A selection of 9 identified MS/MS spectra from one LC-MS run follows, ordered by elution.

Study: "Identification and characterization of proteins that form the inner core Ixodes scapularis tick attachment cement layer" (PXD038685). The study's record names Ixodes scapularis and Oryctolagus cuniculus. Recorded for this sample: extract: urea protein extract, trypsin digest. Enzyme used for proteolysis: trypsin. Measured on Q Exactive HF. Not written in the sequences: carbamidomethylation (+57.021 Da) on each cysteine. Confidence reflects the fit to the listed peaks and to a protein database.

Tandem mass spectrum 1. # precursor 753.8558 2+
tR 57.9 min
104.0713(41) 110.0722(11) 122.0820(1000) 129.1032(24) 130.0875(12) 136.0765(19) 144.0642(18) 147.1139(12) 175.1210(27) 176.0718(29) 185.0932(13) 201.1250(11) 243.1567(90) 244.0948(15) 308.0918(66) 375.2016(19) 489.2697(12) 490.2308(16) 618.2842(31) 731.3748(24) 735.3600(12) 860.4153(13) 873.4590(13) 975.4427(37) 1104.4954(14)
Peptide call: LSTTEDEIQDAER [90%]
Annotated peaks:
y8: 975.4427
y5: 618.2842
y1: 175.1210
y6: 731.3748
y3: 375.2016
y4: 490.2308
y9: 1104.4954
y7: 860.4153
b2: 201.1250

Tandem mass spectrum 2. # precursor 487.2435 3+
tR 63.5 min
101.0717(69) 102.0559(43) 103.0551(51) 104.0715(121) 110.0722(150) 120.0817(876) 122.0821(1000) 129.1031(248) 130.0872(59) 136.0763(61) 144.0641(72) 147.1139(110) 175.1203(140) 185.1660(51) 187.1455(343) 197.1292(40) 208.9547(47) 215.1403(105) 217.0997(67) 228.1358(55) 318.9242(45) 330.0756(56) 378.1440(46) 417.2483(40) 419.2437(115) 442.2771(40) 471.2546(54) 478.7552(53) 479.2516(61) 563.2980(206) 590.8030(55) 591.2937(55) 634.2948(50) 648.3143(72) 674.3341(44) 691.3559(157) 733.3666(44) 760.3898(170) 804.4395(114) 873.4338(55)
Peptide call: FNQEHIQGSPFR [99%]
Annotated peaks:
imm F: 120.0817
y5: 563.2980
y6: 691.3559
imm H: 110.0722
y1: 175.1203
y3: 419.2437
y7: 804.4395
y11-NH3^2: 648.3143
imm Q: 101.0717
y10-H2O^2: 590.8030
y10-NH3^2: 591.2937
y8^2: 471.2546
b11-H2O^2: 634.2948
y6-NH3: 674.3341
imm E: 102.0559

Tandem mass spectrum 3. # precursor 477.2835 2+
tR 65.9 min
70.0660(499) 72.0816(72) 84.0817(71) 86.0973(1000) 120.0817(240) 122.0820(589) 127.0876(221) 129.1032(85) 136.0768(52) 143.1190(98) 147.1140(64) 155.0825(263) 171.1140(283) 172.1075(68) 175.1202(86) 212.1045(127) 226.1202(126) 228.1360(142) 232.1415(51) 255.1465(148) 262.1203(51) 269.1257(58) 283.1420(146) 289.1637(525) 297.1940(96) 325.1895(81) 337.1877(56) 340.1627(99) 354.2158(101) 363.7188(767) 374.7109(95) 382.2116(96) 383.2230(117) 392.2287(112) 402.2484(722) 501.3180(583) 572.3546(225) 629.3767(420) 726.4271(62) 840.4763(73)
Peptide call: LGGPGAVLGGR [99%]
Annotated peaks:
imm L/I: 86.0973
y8^2: 363.7188
y4: 402.2484
y5: 501.3180
y3: 289.1637
imm P: 70.0660
y7: 629.3767
b2: 171.1140
int. GP: 155.0825
y6: 572.3546
int. GP-CO: 127.0876
int. GPGA: 283.1420
b3: 228.1360
int. GGP: 212.1045
int. PGA: 226.1202
y9^2: 392.2287
a5: 354.2158
a2: 143.1190
a4: 297.1940
b5: 382.2116
y1: 175.1202
b4: 325.1895
y10: 840.4763
imm V: 72.0816
y8: 726.4271
int. GGPG: 269.1257
y2: 232.1415

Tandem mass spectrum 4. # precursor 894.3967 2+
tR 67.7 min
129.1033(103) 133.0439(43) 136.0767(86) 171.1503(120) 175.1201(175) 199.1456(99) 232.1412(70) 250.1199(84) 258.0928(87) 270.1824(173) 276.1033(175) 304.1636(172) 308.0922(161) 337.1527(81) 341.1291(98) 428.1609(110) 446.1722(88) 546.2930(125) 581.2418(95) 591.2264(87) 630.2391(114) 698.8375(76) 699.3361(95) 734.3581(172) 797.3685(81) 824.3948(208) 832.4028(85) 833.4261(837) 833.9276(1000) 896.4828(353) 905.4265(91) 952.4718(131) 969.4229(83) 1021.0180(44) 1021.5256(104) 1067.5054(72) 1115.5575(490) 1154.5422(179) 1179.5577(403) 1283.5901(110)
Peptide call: SPCTYPIGDTCTLM[Oxidation]R [90%]
Annotated peaks:
y10-CH4SO: 1115.5575
y10: 1179.5577
y1: 175.1201
b4-H2O: 428.1609
y8-CH4SO: 905.4265
b4: 446.1722
b5-H2O: 591.2264
imm Y: 136.0767
y8: 969.4229
y6: 797.3685
imm C(cam): 133.0439

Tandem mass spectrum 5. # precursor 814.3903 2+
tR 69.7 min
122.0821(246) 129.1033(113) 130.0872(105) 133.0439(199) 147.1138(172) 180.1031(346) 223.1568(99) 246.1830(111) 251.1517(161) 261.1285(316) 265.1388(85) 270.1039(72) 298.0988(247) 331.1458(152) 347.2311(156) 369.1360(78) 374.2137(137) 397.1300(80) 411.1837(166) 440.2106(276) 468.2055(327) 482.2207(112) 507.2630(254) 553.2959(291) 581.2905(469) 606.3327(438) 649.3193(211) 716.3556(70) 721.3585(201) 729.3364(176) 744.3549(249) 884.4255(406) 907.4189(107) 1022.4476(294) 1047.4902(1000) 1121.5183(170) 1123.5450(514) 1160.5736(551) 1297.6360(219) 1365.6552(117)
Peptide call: VACHLYYDVCTVK [99%]
Annotated peaks:
y8: 1047.4902
y9: 1160.5736
b5: 581.2905
y5: 606.3327
y7: 884.4255
b4: 468.2055
b8: 1022.4476
a5: 553.2959
a4: 440.2106
y4: 507.2630
b6: 744.3549
int. CH: 298.0988
y10: 1297.6360
y10^2: 649.3193
y6: 721.3585
imm C(cam): 133.0439
y11^2: 729.3364
y1: 147.1138
b9: 1121.5183
int. CHL: 411.1837
int. HL: 251.1517
y3: 347.2311
b3: 331.1458
y1-H2O: 129.1033
int. ACHL: 482.2207
y2: 246.1830
b7: 907.4189
y1-NH3: 130.0872
int. HL-CO: 223.1568
int. ACH: 369.1360
int. CH-CO: 270.1039
a6: 716.3556

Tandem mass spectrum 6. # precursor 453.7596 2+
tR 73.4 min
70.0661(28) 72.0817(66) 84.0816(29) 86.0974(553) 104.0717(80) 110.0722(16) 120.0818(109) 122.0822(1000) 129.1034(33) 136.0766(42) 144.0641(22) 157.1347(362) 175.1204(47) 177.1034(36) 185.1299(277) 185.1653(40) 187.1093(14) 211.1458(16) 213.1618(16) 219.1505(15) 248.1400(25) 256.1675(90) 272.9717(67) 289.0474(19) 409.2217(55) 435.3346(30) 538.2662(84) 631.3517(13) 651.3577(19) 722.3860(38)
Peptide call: LAAIESFR [99%]
Annotated peaks:
imm L/I: 86.0974
a2: 157.1347
b2: 185.1299
imm F: 120.0818
b3: 256.1675
y4: 538.2662
y3: 409.2217
y1: 175.1204
y6: 722.3860
y5: 651.3577

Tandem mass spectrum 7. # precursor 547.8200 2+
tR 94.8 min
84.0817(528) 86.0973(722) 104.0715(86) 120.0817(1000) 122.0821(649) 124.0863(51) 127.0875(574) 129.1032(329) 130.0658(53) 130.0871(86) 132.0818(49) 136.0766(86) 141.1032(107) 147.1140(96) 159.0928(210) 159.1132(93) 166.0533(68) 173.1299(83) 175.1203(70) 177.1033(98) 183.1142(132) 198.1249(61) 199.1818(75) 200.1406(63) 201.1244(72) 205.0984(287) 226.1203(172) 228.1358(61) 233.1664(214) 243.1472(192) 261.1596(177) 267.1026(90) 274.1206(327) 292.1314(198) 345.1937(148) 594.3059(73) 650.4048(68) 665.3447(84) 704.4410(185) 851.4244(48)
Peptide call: FGSVPTVFLK [90%]
Annotated peaks:
imm F: 120.0817
imm L/I: 86.0973
imm K-NH3: 84.0817
y1-H2O: 129.1032
b3-H2O: 274.1206
b2: 205.0984
b3: 292.1314
y6: 704.4410
a2: 177.1033
y1: 147.1140
y1-NH3: 130.0871

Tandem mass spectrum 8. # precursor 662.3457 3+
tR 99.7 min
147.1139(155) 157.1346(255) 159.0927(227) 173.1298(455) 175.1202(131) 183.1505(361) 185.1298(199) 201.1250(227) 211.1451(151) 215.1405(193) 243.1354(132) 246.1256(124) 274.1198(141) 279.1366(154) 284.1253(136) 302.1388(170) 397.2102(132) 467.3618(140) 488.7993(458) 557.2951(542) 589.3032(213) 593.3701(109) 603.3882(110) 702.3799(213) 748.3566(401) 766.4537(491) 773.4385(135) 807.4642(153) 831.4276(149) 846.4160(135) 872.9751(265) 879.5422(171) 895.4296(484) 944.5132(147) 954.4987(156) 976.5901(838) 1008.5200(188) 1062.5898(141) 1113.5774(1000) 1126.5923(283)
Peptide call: IASWAETLPGLEQYAAHK [90%]
Annotated peaks:
y10: 1113.5774
y10^2: 557.2951
a2: 157.1346
imm W: 159.0927
b2: 185.1298
b10-H2O: 1008.5200
int. AET: 302.1388
y1: 147.1139
int. AET-H2O: 284.1253
y7: 846.4160
int. PGLE: 397.2102

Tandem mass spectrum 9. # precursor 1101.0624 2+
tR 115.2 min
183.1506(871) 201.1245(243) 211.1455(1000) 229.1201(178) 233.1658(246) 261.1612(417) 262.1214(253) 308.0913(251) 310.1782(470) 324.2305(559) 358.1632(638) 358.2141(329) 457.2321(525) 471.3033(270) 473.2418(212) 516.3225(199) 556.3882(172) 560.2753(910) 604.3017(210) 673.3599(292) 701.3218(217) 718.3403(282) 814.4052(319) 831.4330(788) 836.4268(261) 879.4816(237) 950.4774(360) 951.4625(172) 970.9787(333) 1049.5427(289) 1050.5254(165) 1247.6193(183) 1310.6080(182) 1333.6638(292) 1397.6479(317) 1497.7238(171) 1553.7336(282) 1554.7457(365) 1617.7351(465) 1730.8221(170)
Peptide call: IFPLLGYSNM[Oxidation]VNYISYYK [99%]
Annotated peaks:
y4: 560.2753
int. PLL: 324.2305
y2: 310.1782
y13: 1617.7351
b2: 261.1612
y13-CH4SO iso1: 1554.7457
y7: 950.4774
y16^2: 970.9787
b3: 358.2141
y11: 1397.6479
y5: 673.3599
y8: 1049.5427
y13-CH4SO: 1553.7336
b4: 471.3033
y6: 836.4268
a2: 233.1658
y3: 473.2418
y10: 1310.6080
y14: 1730.8221